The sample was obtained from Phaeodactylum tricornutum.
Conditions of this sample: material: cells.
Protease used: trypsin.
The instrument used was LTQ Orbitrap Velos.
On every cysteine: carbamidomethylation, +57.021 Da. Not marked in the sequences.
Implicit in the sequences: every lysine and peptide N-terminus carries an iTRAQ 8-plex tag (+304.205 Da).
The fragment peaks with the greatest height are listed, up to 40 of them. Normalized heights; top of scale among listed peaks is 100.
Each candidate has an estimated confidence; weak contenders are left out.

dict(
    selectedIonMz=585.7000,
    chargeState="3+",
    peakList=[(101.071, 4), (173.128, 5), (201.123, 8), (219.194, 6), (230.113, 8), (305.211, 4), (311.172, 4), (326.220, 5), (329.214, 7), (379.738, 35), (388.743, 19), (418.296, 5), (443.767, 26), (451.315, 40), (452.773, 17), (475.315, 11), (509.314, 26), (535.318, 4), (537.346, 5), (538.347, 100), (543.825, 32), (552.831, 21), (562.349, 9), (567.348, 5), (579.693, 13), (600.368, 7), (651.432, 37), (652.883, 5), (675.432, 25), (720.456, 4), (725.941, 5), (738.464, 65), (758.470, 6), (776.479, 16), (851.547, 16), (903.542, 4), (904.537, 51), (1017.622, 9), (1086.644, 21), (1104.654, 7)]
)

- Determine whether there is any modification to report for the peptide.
  The answer is no.

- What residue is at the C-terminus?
  K = lysine.

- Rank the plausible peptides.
  GISLTQLSLSK (confidence 0.99)

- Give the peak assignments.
  101.071 (immonium Q), 173.128 (int. IS-CO), 201.123 (int. IS), 230.113 (int. TQ), 305.211 (cleaved tag), 326.220 (y3++), 451.315 (y1), 475.315 (b2), 538.347 (y2), 562.349 (b3), 579.693 (precursor-H2O+++), 651.432 (y3), 675.432 (b4), 720.456 (y4-H2O), 738.464 (y4), 758.470 (b5-H2O), 776.479 (b5), 851.547 (y5), 904.537 (b6), 1017.622 (b7), 1086.644 (b8-H2O), 1104.654 (b8)